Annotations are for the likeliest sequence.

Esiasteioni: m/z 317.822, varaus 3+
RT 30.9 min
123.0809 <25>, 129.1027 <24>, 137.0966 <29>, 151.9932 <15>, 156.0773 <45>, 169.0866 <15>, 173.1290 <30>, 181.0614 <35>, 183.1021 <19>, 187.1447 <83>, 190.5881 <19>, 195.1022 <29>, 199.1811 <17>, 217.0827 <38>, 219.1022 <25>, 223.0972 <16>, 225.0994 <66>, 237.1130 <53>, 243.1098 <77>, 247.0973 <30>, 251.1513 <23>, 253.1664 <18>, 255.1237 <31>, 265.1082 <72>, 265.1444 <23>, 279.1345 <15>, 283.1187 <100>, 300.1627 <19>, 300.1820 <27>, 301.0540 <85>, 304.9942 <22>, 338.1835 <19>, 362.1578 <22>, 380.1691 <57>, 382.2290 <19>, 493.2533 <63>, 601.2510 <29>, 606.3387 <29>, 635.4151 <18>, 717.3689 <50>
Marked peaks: {"156.0773": "y1", "243.1098": "y2", "380.1691": "y3", "190.5881": "y3²⁺", "493.2533": "y4", "606.3387": "y5", "225.0994": "y2-H2O", "362.1578": "y3-H2O", "217.0827": "a2", "338.1835": "int IHS"}
Matches: {"DETLIHSH": "98%"}
Chemical formula: C40H62N12O15; Share of listed intensity explained: 30%; Backbone bonds with an ion: 5 of 7; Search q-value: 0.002; Measured neutral mass: 950.444 Da; Order not fixed by the main ion series: D1-T3

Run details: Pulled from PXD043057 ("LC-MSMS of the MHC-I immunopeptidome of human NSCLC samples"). The sample derives from Homo sapiens. Sample conditions: material: lung tumor tissue; clinical group: non-small cell lung carcinoma; extract: MHC class I immunoprecipitation (W6/32), eluted peptides. The peptides were not produced by a protease digestion step. Which instrument? orbitrap.